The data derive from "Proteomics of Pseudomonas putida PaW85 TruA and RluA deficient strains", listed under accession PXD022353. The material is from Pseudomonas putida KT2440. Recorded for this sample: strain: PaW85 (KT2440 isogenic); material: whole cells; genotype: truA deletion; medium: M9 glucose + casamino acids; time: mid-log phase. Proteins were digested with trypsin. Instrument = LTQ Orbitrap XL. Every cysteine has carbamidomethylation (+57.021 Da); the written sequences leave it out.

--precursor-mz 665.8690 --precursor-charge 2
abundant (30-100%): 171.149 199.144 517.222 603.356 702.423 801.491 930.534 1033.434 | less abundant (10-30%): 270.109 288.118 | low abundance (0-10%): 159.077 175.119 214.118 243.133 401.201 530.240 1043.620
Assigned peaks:
* 175.12 = y1 +R
* 603.36 = y6
* 702.42 = y7 +V
* 801.49 = y8 +V
* 930.53 = y9 +E
* 1043.62 = y10 +L
* 159.08 = b2 +AS
* 288.12 = b3 +E
* 401.20 = b4 +L
* 530.24 = b5 +E
* 270.11 = b3-H2O
* 171.15 = internal-VV-CO
* 199.14 = internal-VV
* 243.13 = internal-EL
Putative peptide: ASELEVVGSVGKR (confidence 0.99)
Theoretical neutral mass: 1329.7252 Da; Matched intensity: 81%; Bond coverage: 7 of 12; Species: Pseudomonas putida